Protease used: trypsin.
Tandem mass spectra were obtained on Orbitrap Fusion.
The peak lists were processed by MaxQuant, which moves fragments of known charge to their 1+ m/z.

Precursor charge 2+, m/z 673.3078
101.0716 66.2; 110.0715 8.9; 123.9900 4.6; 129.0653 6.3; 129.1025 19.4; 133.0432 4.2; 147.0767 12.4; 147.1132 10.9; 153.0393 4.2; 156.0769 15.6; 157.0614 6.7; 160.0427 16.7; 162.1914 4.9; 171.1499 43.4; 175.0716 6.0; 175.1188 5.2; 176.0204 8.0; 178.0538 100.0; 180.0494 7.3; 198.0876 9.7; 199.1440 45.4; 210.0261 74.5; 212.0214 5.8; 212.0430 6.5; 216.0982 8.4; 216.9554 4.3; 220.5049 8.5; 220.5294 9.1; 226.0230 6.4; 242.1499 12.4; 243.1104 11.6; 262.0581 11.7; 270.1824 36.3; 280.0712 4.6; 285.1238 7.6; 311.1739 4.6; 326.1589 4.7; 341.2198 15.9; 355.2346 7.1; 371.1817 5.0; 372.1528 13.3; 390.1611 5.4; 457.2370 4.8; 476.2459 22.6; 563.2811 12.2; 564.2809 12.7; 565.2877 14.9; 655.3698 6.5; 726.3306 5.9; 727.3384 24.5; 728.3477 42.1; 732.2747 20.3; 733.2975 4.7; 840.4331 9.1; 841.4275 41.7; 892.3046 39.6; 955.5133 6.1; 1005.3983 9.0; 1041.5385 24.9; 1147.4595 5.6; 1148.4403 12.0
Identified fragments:
b2	199.14
a2	171.15
y8	892.30
b3	270.18
y7	732.27
b4	341.22
y1	156.08
y3	372.15
internal VAA	242.15
y2	243.11
y9	1005.40
immonium H	110.07
internal VAAL	355.23
y11	1147.46
immonium C(cam)	133.04
Peptide call: VVAALC[Carbamidomethyl]GSSEESH, probability 0.99
Modified residues: carbamidomethylation on C6
Molecular formula: C54H88N16O22S
Theoretical neutral mass: 1344.5980 Da
Bonds covered: 8 of 12
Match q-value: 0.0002
Residues whose order the peaks leave open: G7-E10